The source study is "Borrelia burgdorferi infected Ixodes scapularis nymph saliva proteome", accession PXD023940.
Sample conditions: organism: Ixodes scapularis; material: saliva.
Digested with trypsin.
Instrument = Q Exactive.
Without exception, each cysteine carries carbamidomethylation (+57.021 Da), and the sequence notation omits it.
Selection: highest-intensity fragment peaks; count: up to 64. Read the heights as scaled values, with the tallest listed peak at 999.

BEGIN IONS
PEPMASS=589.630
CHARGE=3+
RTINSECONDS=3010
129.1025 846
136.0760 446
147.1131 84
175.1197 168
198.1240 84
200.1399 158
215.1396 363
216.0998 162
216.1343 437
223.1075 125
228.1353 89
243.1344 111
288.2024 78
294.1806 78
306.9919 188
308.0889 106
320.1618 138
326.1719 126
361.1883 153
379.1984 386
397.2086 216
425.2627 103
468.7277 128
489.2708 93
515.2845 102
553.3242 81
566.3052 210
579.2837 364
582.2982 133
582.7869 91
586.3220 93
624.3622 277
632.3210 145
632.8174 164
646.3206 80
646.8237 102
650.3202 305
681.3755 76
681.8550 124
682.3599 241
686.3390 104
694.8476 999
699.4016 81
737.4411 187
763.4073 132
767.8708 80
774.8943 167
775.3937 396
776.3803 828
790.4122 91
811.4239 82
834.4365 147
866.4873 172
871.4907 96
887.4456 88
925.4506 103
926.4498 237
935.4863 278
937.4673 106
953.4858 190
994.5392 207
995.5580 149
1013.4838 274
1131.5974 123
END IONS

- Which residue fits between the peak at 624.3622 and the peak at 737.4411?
  Gap 113.0789: leucine or isoleucine (L/I), residue mass 113.0841.

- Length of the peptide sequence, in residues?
  14 residues long.

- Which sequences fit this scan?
  SKYPCHQELAQHLR [99%]

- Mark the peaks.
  [(136.0760, "immonium Y"), (175.1197, "y1"), (198.1240, "b2-H2O"), (215.1396, "int EL-CO"), (216.1343, "b2"), (243.1344, "int EL"), (288.2024, "y2"), (361.1883, "b3-H2O"), (379.1984, "b3"), (425.2627, "y3"), (553.3242, "y4"), (566.3052, "y9++"), (624.3622, "y5"), (646.3206, "y10++"), (646.8237, "y10++ 13C"), (686.3390, "y11-NH3++"), (694.8476, "y11++"), (737.4411, "y6"), (767.8708, "y12-NH3++"), (776.3803, "y12++"), (866.4873, "y7"), (994.5392, "y8"), (1131.5974, "y9")]

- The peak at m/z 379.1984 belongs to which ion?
  Ion b3 is the peak at m/z 379.1984: the first 3 residues (SKY), charge 1+.